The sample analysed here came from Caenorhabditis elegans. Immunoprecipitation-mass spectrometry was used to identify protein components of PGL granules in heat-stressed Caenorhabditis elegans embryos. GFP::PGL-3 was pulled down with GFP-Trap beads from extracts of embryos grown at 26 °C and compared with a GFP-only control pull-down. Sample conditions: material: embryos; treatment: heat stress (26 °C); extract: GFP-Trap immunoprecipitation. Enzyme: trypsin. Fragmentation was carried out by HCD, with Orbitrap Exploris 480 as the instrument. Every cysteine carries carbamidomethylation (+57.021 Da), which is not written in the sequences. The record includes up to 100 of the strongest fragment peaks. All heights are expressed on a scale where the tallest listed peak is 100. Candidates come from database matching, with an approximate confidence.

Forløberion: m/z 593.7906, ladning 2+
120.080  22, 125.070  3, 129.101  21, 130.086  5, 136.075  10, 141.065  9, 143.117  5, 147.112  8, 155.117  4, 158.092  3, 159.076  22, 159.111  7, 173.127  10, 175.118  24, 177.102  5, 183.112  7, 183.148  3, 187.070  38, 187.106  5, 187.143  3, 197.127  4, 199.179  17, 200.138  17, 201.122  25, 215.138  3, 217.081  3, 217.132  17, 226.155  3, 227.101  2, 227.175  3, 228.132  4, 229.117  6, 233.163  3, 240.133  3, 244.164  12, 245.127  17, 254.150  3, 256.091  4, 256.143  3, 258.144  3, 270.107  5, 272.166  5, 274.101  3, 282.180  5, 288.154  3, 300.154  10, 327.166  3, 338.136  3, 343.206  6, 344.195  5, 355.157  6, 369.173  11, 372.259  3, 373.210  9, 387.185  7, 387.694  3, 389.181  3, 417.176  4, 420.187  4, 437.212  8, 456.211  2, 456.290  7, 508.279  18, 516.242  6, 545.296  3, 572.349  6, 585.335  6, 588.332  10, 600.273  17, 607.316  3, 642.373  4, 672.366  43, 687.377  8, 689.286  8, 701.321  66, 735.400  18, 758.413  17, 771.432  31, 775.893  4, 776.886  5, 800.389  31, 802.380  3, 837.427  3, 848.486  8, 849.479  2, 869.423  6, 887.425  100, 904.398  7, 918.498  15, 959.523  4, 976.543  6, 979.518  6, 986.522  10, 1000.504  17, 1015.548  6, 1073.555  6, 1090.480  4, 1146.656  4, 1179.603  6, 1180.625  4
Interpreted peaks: 175.12 = y1 | 437.21 = y3 | 600.27 = y4 | 701.32 = y5 | 800.39 = y6 | 887.43 = y7 | 1000.50 = y8 | 187.07 = b2 | 300.15 = b3 | 387.19 = b4 | 158.09 = y1-NH3 | 420.19 = y3-NH3 | 369.17 = b4-H2O | 159.08 = a2 | 288.15 = internal SVT | 120.08 = F immonium | 136.08 = Y immonium
Candidate peptides: {"GEISVTYFDR": "99%"}
Modified residues: none
Elemental formula: C53H79N13O18
Matched intensity: 39%
Bonds covered: 7 of 9
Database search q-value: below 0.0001
From protein: RTP1_C1 domain-containing protein (ekl-6, Q22528)
Protein positions: 818-827
Species: Caenorhabditis elegans
Measured neutral mass: 1185.567 Da